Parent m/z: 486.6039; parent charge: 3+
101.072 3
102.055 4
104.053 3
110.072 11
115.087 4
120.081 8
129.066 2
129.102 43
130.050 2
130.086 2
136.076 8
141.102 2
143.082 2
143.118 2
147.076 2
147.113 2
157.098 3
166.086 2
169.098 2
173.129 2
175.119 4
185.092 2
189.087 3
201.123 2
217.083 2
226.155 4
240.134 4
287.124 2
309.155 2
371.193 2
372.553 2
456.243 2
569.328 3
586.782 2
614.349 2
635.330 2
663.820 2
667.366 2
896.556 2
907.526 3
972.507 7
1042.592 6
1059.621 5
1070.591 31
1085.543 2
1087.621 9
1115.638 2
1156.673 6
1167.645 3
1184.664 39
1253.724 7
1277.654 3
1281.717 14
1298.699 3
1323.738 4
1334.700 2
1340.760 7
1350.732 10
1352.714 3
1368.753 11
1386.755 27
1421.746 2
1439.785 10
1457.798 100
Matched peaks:
| m/z | ion |
|---|---|
| 371.193 | y4 |
| 1115.638 | y9 |
| 1386.755 | y12 +AAE |
| 143.082 | b2 +AA |
| 1087.621 | b9 |
| 1184.664 | b10 +P |
| 1281.717 | b11 +P |
| 1368.753 | b12 +S |
| 1298.699 | y11-NH3 |
| 907.526 | b8-NH3 |
| 1070.591 | b9-NH3 |
| 1167.645 | b10-NH3 |
| 1350.732 | b12-H2O |
| 115.087 | a2 |
| 1059.621 | a9 |
| 1156.673 | a10 |
| 1253.724 | a11 |
| 1340.760 | a12 |
| 1457.798 | precursor |
| 102.055 | E immonium |
| 136.076 | Y immonium |
Top candidate: AAAERRRLYPPSA [99%]
PTMs: none
Molecular formula: C63H104N22O18
Mass error: -0.0 ppm
Matched intensity: 64%
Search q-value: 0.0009
Protein's organism: Mus musculus
Observed mass: 1456.790 Da
Stretches of unproven order: A3-E4, R5-Y9

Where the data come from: Sample organism: Mus musculus. Peptides analyzed as is, no protease digest. The peptides were measured on Q Exactive.